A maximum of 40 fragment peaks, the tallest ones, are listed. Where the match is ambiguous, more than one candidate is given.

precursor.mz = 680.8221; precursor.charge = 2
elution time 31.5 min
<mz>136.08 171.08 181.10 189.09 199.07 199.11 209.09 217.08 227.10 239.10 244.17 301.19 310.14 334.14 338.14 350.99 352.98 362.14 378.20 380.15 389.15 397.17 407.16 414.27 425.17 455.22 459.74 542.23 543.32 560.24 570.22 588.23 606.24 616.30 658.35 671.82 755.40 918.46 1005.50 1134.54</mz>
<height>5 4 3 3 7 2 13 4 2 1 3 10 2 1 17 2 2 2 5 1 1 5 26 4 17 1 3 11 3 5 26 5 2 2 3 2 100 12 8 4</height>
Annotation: imm Y 136.08, ES-28 internal 189.09, ES-18 internal 199.07, a2 199.11, b2-18 209.09, ES internal 217.08, b2 227.10, y2 244.17, y3 301.19, b3-18 338.14, ESY-18 internal 362.14, y7^2 378.20, ESY internal 380.15, y4 414.27, b4-18 425.17, PDEI internal 455.22, y8^2 459.74, y5 543.32, b5-18 588.23, b5 606.24, y11^2 616.30, y6 658.35, parent-18^2 671.82, y7 755.40, y8 918.46, y9 1005.50, y10 1134.54
Peptide call: EPESYPDEIGPK
How sure: very high
Mods: none
Molecular formula: C60H89N13O23
Theoretical neutral mass: 1359.6194 Da
Precursor error: +7.5 ppm
Matched intensity: 72%
Backbone bonds with an ion: 10 of 11
From protein: Procollagen galactosyltransferase 2 (COLGALT2, Q8IYK4)
Neutral mass: 1359.630 Da

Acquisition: The sample was prepared from Homo sapiens. For these spectra the fragmentation method was HCD.